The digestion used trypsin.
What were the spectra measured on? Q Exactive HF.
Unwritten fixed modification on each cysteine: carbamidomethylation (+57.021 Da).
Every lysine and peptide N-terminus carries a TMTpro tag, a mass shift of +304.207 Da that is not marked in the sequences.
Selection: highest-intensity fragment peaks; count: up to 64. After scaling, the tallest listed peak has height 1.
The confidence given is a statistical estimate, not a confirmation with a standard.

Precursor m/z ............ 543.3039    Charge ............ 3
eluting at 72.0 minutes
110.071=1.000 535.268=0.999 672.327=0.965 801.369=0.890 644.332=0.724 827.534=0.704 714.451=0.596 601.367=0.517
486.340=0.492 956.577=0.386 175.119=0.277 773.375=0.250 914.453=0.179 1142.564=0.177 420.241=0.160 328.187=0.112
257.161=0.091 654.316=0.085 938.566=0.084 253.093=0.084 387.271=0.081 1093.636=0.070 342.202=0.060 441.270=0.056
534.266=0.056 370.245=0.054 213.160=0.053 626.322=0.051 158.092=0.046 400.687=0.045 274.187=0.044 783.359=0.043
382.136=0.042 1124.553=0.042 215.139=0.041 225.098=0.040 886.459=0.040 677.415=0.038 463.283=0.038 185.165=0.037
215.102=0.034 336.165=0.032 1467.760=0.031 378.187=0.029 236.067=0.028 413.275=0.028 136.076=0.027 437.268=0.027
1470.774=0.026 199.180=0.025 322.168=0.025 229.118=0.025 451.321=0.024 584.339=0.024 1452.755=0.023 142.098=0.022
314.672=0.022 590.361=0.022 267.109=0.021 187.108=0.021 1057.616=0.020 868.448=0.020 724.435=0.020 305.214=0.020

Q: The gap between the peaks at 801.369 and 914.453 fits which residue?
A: The gap amounts to 113.084; the matching residue is leucine or isoleucine (L/I) at residue mass 113.084.

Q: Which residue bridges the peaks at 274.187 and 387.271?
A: Delta = 113.084; match: leucine or isoleucine (L/I) (residue mass 113.084).

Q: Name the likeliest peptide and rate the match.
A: DDHELIDVLVR
Reliability: 0.99
Alternatives: none

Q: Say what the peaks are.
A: imm H = 110.071 | b2 = 535.268 | b3 = 672.327 | b4 = 801.369 | a3 = 644.332 | y7 = 827.534 | y6 = 714.451 | y5 = 601.367 | y4 = 486.340 | y8 = 956.577 | y1 = 175.119 | a4 = 773.375 | b5 = 914.453 | b7 = 1142.564 | b1 = 420.241 | internal IDV = 328.187 | y2-NH3 = 257.161 | b3-H2O = 654.316 | y8-H2O = 938.566 | internal DH = 253.093 | y3 = 387.271 | y9 = 1093.636 | internal LID = 342.202 | internal LIDV = 441.270 | y3-NH3 = 370.245 | internal VL = 213.160 | y1-NH3 = 158.092 | y2 = 274.187 | b4-H2O = 783.359 | internal DHE = 382.136 | b7-H2O = 1124.553 | internal DH-CO = 225.098 | a5 = 886.459 | internal VL-CO = 185.165 | internal DV = 215.102 | internal ID = 229.118 | y5-NH3 = 584.339 | internal HE = 267.109 | internal DV-CO = 187.108 | whole tag = 305.214

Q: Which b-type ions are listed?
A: b1, b2, b3, b4, b5 and b7.